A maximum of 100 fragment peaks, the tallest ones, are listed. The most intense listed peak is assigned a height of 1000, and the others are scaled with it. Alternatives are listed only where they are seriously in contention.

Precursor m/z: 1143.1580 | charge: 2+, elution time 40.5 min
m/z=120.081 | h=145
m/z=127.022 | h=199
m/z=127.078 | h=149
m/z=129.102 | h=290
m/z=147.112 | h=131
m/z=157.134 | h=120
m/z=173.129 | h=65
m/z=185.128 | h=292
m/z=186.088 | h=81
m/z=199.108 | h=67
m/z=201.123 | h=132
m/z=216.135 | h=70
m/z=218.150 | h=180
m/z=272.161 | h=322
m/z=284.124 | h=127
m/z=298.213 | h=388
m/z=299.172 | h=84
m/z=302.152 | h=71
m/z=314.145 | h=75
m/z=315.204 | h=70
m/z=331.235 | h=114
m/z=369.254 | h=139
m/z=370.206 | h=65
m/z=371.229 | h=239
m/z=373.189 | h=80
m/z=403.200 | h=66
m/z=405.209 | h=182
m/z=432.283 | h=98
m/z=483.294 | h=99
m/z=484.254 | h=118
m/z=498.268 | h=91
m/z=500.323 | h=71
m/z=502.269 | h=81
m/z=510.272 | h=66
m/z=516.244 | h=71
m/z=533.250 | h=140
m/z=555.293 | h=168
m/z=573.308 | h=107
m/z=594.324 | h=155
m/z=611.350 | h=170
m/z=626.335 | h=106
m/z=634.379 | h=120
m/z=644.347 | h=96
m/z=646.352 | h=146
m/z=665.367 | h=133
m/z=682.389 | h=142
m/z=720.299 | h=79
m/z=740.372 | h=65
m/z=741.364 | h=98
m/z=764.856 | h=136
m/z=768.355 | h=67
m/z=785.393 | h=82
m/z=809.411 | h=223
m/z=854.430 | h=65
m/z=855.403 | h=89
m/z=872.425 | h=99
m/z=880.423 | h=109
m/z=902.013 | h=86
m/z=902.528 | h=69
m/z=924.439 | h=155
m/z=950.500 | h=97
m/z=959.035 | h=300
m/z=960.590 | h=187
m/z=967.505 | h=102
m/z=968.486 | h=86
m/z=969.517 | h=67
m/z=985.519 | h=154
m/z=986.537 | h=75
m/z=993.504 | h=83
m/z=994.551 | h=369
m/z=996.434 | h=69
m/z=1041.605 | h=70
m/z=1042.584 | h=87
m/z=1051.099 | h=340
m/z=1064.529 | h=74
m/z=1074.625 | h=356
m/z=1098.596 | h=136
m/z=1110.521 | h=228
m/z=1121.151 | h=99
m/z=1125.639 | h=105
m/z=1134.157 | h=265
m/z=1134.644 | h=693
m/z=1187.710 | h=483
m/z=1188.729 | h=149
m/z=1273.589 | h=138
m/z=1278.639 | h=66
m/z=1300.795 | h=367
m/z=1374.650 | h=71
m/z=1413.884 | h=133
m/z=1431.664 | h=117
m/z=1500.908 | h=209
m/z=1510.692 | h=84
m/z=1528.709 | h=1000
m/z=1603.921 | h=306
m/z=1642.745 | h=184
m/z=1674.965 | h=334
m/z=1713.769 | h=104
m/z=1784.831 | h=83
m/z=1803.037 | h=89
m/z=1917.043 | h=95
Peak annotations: y1 (147.112); y2 (218.150); y3 (331.235); y4 (432.283); y6 (634.379); y9 (960.590); y10 (1074.625); y11 (1187.710); y12 (1300.795); y13 (1413.884); y14 (1500.908); y15 (1603.921); y16 (1674.965); y17 (1803.037); y17++ (902.013); y18 (1917.043); y18++ (959.035); y19++ (994.551); y20++ (1051.099); b2 (185.128); b3 (298.213); b4 (369.254); b5 (483.294); b6 (611.350); b7 (682.389); b8 (785.393); b9 (872.425); b10 (985.519); b11 (1098.596); y1-H2O (129.102); y2-NH3 (201.123); y20-NH3++ (1042.584); b6-NH3 (594.324); b7-NH3 (665.367); b9-H2O (854.430); b9-NH3 (855.403); b10-H2O (967.505); b10-NH3 (968.486); b19-NH3++ (969.517); a2 (157.134); precursor-H2O++ (1134.157); precursor-NH3++ (1134.644); int(AN) (186.088); int(LAN) (299.172); int(ANQ) (314.145)
Top hit: ALLANQACSLILNGRITTTLAK (confidence 0.99)
Modified residues: none; Formula: C99H177N29O30S; Precursor error: +3.4 ppm; Intensity explained: 55%; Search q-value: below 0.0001; Protein: Large ribosomal subunit protein bL17 (rplQ, B2UL54); Position in protein: 19-40; Neutral mass: 2284.301 Da; Order not fixed by the main ion series: A1-L2, G14-I16
Probable co-eluting peptide: SIAVMAANPGTYWDYIQGGSGK/2 at m/z 1143.55, with b3 (272.161); b4 (371.229); y5 (405.209); b5 (502.269); b6 (573.308); b7 (644.347); y7 (646.352); y8 (809.411); y9 (924.439); y10 (1110.521); y11 (1273.589); y13 (1431.664); y14 (1528.709); y15 (1642.745); y17 (1784.831)

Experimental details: Taxonomy: Akkermansia muciniphila ATCC BAA-835. Recorded for this sample: strain: MucT (ATCC BAA-835); material: cells; medium: basal medium; treatment: vehicle control; time: 21 h. The sample was digested using trypsin. Acquisition: HCD on Orbitrap Exploris 480.